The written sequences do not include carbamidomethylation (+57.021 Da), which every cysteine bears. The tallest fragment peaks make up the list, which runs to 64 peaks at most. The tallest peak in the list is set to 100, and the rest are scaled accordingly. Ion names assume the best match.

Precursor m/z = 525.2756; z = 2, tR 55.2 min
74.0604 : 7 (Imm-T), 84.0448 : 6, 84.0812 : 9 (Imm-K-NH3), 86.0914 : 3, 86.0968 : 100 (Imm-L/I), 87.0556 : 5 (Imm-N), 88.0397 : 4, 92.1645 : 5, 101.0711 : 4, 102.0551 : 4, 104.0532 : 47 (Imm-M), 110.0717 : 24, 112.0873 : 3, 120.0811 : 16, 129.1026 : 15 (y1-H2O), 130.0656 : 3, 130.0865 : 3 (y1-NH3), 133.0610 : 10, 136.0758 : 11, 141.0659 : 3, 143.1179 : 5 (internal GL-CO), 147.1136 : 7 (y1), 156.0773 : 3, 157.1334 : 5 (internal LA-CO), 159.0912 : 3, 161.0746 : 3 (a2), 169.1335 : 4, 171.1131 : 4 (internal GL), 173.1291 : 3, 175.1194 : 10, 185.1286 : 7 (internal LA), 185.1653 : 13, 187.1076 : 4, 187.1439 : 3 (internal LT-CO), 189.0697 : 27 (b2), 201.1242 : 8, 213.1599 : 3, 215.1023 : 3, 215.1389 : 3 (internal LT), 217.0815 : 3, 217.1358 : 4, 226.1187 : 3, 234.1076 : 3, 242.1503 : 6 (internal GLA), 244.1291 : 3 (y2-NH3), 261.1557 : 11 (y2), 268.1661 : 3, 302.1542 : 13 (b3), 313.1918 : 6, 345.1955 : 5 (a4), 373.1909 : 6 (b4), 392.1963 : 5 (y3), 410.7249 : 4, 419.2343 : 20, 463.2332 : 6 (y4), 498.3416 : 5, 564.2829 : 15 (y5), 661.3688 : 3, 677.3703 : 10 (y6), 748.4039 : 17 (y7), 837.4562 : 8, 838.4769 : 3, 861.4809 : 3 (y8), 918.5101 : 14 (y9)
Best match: MGLALTAMNK 90%
Mods: none
Formula: C44H80N12O13S2
Calculated mass: 1048.5409 Da
Error: -4.1 ppm
Cleavages seen: 9 of 9
Source protein: Small glutamine-rich tetratricopeptide repeat-containing protein beta (Sgtb, Q8VD33)
Measured neutral mass: 1048.537 Da

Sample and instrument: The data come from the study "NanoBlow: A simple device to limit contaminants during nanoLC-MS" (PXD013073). Sample source (organism): Mus musculus. Sample details: material: brain tryptic digest; dose: 100 ng peptide injected. Cleavage enzyme: trypsin. Note that the data were acquired on Q Exactive with HCD fragmentation.